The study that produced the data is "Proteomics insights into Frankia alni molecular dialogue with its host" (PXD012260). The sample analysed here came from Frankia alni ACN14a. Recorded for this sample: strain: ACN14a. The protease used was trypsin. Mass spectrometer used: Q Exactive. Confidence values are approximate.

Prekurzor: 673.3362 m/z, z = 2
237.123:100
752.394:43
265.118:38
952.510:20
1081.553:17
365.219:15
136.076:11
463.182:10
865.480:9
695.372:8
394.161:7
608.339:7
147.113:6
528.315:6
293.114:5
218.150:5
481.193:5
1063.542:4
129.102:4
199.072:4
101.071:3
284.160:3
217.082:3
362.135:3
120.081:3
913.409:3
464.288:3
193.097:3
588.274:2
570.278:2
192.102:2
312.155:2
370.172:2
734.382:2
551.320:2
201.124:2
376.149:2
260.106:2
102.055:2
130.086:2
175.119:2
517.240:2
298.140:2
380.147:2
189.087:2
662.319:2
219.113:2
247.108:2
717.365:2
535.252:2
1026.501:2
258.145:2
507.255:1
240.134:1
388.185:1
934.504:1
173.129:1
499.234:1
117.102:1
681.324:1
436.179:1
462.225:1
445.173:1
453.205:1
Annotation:
| m/z | ion |
|---|---|
| 147.113 | y1 |
| 218.150 | y2 |
| 365.219 | y3 |
| 464.288 | y4 |
| 551.320 | y5 |
| 608.339 | y6 |
| 695.372 | y7 |
| 752.394 | y8 |
| 865.480 | y9 |
| 952.510 | y10 |
| 1081.553 | y11 |
| 265.118 | b2 |
| 394.161 | b3 |
| 481.193 | b4 |
| 129.102 | y1-18 |
| 130.086 | y1-17 |
| 201.124 | y2-17 |
| 734.382 | y8-18 |
| 934.504 | y10-18 |
| 1063.542 | y11-18 |
| 247.108 | b2-18 |
| 376.149 | b3-18 |
| 463.182 | b4-18 |
| 237.123 | a2 |
| 189.087 | int. ES-28 |
| 199.072 | int. ES-18 |
| 217.082 | int. ES |
| 219.113 | int. FA |
| 240.134 | int. SIG-18 |
| 258.145 | int. SIG |
| 293.114 | int. YE |
| 362.135 | int. YES-18 |
| 380.147 | int. YES |
| 102.055 | immonium E |
| 120.081 | immonium F |
| 136.076 | immonium Y |
Matches:
  TYESIGSGSVFAK (prob. 99%)
Mods: none | Monoisotopic mass: 1344.6561 Da | Mass error: +1.3 ppm | Intensity explained: 86% | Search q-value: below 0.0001 | Organism: Frankia alni